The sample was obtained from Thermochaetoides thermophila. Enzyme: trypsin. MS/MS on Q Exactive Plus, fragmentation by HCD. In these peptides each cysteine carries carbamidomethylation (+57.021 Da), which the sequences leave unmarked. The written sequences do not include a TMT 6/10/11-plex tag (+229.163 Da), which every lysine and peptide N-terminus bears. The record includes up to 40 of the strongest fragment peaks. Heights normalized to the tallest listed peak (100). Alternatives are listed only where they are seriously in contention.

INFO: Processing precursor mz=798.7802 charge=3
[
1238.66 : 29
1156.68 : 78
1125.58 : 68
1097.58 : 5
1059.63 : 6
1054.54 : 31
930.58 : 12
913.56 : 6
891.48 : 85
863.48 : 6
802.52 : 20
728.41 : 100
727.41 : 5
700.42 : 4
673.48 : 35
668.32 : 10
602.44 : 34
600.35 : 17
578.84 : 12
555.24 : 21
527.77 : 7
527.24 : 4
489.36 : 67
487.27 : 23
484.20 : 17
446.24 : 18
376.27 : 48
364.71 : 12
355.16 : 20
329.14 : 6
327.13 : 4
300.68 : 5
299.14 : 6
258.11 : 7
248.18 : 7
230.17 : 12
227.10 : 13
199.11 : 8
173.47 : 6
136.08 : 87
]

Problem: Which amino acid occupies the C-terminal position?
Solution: That is lysine (K).

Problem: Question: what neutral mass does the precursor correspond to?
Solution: It comes to 2393.319 Da, via (m/z − 1.00728) × 3.

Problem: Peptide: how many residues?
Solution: Number of residues: 17.

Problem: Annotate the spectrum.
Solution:
376.27 y1
489.36 y2
602.44 y3
673.48 y4
802.52 y5
930.58 y6
1059.63 y7
1156.68 y8
578.84 y8 2+
487.27 b3
600.35 b4
728.41 b5
891.48 b6
1054.54 b7
1125.58 b8
1238.66 b9
913.56 y6-NH3
700.42 a5
863.48 a6
1097.58 a8
199.11 int. PE-CO
227.10 int. PE
258.11 int. EQ
299.14 int. YY-CO
327.13 int. YY
329.14 int. QEA
355.16 int. PEQ
484.20 int. PEQE
555.24 int. PEQEA
668.32 int. PEQEAI
136.08 imm Y
230.17 cleaved tag

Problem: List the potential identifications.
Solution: AADLQYYAIPEQEAIIK (99%)